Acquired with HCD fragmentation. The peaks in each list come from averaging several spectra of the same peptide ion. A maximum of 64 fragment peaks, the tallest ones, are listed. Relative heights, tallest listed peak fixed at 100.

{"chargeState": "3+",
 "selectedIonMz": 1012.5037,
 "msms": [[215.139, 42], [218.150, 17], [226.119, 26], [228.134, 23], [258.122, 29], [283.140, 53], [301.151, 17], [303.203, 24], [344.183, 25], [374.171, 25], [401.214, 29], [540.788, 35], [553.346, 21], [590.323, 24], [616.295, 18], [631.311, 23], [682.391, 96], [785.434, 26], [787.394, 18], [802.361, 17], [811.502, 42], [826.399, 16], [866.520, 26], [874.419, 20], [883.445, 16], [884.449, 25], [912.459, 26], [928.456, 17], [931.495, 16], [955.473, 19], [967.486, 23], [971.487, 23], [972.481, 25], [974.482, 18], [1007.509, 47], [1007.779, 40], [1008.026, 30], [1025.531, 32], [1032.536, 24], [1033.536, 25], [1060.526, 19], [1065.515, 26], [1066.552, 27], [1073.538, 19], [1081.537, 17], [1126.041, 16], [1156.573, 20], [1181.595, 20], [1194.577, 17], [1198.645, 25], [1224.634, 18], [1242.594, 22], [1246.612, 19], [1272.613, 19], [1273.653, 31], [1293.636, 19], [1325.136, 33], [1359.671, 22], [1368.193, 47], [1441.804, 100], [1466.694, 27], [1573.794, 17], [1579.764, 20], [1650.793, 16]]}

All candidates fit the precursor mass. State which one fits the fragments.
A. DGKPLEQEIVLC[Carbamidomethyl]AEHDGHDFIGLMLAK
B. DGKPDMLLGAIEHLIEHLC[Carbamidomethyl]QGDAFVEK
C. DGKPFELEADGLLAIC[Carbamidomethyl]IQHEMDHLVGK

Answer: C
Count of matched b and y ions: 3 for A, 2 for B and 14 for C.

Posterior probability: 0.99
Fragment assignments:
303.203: y3
553.346: y5
928.456: y8
1065.515: y9
1466.694: y12
1579.764: y13
1650.793: y14
967.486: y17^2+
1060.526: y19^2+
1181.595: y21^2+
1368.193: y24^2+
912.459: y24^3+
301.151: b3
787.394: b7
1272.613: b12
1359.671: y24-NH3^2+
283.140: b3-H2O
374.171: internal-PFE
616.295: internal-PFELE